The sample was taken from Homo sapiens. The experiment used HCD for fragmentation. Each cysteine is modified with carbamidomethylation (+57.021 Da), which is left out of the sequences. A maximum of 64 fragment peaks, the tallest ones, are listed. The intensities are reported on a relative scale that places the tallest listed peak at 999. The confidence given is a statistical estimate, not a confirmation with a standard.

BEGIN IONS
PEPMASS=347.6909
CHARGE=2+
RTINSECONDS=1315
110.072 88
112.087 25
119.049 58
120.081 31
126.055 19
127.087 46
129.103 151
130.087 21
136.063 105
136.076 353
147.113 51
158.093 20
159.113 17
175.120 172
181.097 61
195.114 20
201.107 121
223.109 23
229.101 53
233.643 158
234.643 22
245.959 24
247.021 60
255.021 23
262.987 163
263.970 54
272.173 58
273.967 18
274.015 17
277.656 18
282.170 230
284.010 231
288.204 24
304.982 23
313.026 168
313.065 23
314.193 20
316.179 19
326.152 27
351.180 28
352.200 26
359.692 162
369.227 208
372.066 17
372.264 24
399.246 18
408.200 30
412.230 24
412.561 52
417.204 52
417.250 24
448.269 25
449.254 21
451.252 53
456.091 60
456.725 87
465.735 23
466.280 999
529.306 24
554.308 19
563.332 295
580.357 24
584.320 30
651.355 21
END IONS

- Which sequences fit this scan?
  MPPPPR
Est. probability: 98%

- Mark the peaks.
  466.280 y4 | 563.332 y5 | 282.170 y5^2+ | 369.227 y3 | 175.120 y1 | 233.643 y4^2+ | 201.107 a2 | 272.173 y2 | 229.101 b2 | 326.152 b3 | 352.200 y3-NH3 | 112.087 imm(R-NH3) | 448.269 y4-H2O | 449.254 y4-NH3 | 195.114 PP internal | 158.093 y1-NH3

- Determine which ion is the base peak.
  The ion at m/z 466.280 is y4, corresponding to the last 4 residues (PPPR), charge 1+.

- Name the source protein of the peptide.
  Fibronectin type-III domain-containing protein 3A (FNDC3A, Q9Y2H6), residues 129 to 134; it is shared, with other genes numbering 2.

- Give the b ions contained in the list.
  b2 and b3.